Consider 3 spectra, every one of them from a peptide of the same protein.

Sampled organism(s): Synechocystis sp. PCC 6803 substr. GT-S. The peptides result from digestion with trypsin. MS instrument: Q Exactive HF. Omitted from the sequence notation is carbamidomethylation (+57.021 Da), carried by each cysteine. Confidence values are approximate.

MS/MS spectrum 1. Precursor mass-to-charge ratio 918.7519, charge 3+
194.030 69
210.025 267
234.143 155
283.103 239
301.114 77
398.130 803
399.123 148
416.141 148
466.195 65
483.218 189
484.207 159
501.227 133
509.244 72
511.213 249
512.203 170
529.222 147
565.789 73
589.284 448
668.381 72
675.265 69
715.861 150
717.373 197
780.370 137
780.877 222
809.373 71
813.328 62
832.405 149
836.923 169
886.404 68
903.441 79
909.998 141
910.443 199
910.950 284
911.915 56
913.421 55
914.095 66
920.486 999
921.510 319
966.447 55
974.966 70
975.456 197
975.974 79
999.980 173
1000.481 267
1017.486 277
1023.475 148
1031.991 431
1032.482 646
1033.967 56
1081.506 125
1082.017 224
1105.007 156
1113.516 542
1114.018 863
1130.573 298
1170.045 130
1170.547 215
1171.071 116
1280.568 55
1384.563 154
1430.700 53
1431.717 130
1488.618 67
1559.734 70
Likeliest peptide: EGNDLYNEM[Oxidation]IESNVINADKPEESK - 99%
Matched peaks: y2 = 234.143 | b3-H2O = 283.103 | b3 = 301.114 | b4-H2O = 398.130 | b4-NH3 = 399.123 | b4 = 416.141 | a5 = 501.227 | y9^2 = 509.244 | b5-H2O = 511.213 | b5-NH3 = 512.203 | b5 = 529.222 | y10^2 = 565.789 | y5 = 589.284 | b6-NH3 = 675.265 | y13^2 = 715.861 | y6 = 717.373 | y14^2 = 780.370 | y14^2 13C = 780.877 | y7 = 832.405 | y15^2 = 836.923 | y8-NH3 = 886.404 | y8 = 903.441 | y16^2 = 910.443 | y16^2 13C = 910.950 | y17-NH3^2 = 966.447 | y17^2 = 974.966 | y18-CH4SO^2 = 999.980 | y18-CH4SO^2 13C = 1000.481 | y9 = 1017.486 | y18-NH3^2 = 1023.475 | y18^2 = 1031.991 | y19-NH3^2 = 1105.007 | y19^2 = 1113.516 | y19^2 13C = 1114.018 | y10 = 1130.573 | y20^2 = 1170.045 | y20^2 13C = 1170.547 | y13 = 1430.700 | y14 = 1559.734

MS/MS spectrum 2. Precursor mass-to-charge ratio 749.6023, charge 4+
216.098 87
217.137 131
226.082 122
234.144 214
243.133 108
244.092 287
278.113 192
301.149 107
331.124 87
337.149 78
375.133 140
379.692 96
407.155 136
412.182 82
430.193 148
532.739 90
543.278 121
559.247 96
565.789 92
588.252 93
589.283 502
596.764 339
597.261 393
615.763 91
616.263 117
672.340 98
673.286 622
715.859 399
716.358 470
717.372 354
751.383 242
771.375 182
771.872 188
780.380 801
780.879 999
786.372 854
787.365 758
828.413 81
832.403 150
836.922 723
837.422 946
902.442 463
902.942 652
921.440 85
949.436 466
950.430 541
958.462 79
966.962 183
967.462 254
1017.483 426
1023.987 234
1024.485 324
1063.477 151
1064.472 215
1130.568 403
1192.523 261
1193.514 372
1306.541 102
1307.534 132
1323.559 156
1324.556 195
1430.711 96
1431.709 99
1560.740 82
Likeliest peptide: TREGNDLYNEMIESNVINADKPEESK - 99%
Matched peaks: int(NE-CO) = 216.098 | int(NE-H2O) = 226.082 | y2 = 234.144 | int(IE) = 243.133 | int(NE) = 244.092 | int(YN) = 278.113 | int(SNV) = 301.149 | int(ESN) = 331.124 | b6^2 = 337.149 | int(NEM) = 375.133 | int(YNE) = 407.155 | int(ESNV) = 430.193 | y10^2 = 565.789 | b10-NH3^2 = 588.252 | y5 = 589.283 | b10^2 = 596.764 | b10^2 13C = 597.261 | y12^2 = 672.340 | b6 = 673.286 | y13^2 = 715.859 | y13^2 13C = 716.358 | y6 = 717.372 | y14-H2O^2 = 771.375 | y14-NH3^2 = 771.872 | y14^2 = 780.380 | y14^2 13C = 780.879 | b7 = 786.372 | y15-NH3^2 = 828.413 | y7 = 832.403 | y15^2 = 836.922 | y15^2 13C = 837.422 | y16^2 = 902.442 | y16^2 13C = 902.942 | a8 = 921.440 | b8 = 949.436 | b25^3 = 950.430 | y17^2 = 966.962 | y17^2 13C = 967.462 | y9 = 1017.483 | y18^2 = 1023.987 | y18^2 13C = 1024.485 | b9 = 1063.477 | y10 = 1130.568 | b10 = 1192.523 | b11-NH3 = 1306.541 | b11-NH3 13C = 1307.534 | b11 = 1323.559 | b11 13C = 1324.556 | y13 = 1430.711 | y13 13C = 1431.709

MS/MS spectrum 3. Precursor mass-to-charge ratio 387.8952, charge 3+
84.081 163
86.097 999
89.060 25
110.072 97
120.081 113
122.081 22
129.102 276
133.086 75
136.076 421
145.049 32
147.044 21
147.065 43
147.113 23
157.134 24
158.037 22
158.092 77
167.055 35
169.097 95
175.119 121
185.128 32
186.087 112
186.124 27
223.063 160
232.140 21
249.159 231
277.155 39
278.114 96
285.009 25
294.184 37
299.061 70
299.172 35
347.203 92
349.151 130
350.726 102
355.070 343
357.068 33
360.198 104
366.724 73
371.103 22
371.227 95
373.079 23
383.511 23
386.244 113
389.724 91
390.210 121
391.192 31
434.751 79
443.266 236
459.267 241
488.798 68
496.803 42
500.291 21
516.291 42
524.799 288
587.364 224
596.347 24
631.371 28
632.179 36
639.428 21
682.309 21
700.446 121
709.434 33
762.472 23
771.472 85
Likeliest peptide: IYNALKVQGR - 99%
Matched peaks: imm K-NH3 = 84.081 | imm L/I = 86.097 | imm Y = 136.076 | int(AL-CO) = 157.134 | y1-NH3 = 158.092 | y1 = 175.119 | int(AL) = 185.128 | int(NA) = 186.087 | y2 = 232.140 | a2 = 249.159 | b2 = 277.155 | int(YN) = 278.114 | y5^2 = 294.184 | int(NAL) = 299.172 | int(YNA) = 349.151 | y6^2 = 350.726 | y3 = 360.198 | y7^2 = 386.244 | y8-NH3^2 = 434.751 | y8^2 = 443.266 | y4 = 459.267 | y9^2 = 524.799 | y5 = 587.364 | y6 = 700.446

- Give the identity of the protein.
  ATP synthase subunit beta (atpD, P26527).

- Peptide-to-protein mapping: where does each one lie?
  IYNALKVQGR (33-42), TREGNDLYNEMIESNVINADKPEESK (196-221), EGNDLYNEMIESNVINADKPEESK (198-221).

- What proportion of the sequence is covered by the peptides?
  Coverage = 36/483 residues = 7%.